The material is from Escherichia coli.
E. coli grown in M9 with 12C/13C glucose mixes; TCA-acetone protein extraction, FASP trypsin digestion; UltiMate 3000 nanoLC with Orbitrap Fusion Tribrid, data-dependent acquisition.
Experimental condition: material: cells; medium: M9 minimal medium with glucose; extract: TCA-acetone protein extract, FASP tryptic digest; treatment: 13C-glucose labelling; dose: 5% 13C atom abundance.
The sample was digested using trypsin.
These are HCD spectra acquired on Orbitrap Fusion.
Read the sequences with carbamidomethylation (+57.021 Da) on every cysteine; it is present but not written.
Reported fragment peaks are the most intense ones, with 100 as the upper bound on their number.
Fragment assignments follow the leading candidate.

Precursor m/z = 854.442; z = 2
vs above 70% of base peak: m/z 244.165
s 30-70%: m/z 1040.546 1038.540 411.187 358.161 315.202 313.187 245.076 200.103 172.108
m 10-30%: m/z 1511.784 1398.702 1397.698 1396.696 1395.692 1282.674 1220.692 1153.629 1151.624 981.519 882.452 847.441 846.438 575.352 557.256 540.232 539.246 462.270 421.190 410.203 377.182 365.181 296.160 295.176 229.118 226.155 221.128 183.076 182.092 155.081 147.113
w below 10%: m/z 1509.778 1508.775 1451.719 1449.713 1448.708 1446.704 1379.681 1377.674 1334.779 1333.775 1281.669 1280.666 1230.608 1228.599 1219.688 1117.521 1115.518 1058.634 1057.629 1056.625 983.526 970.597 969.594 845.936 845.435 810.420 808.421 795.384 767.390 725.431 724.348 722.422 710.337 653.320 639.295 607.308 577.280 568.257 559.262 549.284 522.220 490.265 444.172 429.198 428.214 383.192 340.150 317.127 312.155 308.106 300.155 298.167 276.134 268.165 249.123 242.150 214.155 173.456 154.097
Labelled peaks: [(147.113, "y1"), (172.108, "a2"), (182.092, "b2-H2O"), (183.076, "b2-NH3"), (200.103, "b2"), (226.155, "y2-H2O"), (229.118, "internal LD"), (244.165, "y2"), (245.076, "internal DE"), (295.176, "b3-H2O"), (296.160, "b3-NH3"), (300.155, "internal ALD"), (308.106, "internal CF"), (313.187, "b3"), (315.202, "y3"), (317.127, "internal GVC"), (340.150, "internal LDE-H2O"), (358.161, "internal LDE"), (410.203, "b4-H2O"), (411.187, "b4-NH3"), (421.190, "internal CFL"), (428.214, "b4"), (429.198, "internal ALDE"), (462.270, "y4"), (539.246, "b5-H2O"), (540.232, "b5-NH3"), (557.256, "b5"), (568.257, "internal CFLF"), (575.352, "y5"), (710.337, "b7-NH3"), (722.422, "y6"), (808.421, "b8-H2O"), (845.435, "prec-H2O^2+"), (845.936, "prec-H2O^2+ isotope"), (846.438, "prec-H2O^2+ 2nd isotope"), (882.452, "y7"), (981.519, "y8"), (1038.540, "y9"), (1115.518, "b10-H2O"), (1151.624, "y10"), (1228.599, "b11-H2O"), (1280.666, "y11"), (1281.669, "y11 isotope"), (1282.674, "y11 2nd isotope"), (1377.674, "y12-H2O"), (1395.692, "y12"), (1396.696, "y12 isotope"), (1397.698, "y12 2nd isotope"), (1398.702, "y12 3rd isotope"), (1446.704, "b13-H2O"), (1508.775, "y13"), (1509.778, "y13 isotope")]
Proposed peptides:
- QALDELGVCFLFAPK	99%
Molecular formula: C79H122N18O22S; Bond coverage: 13 of 14; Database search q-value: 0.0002; Measured neutral mass: 1706.869 Da; Residues the ladder does not order: Q1-A2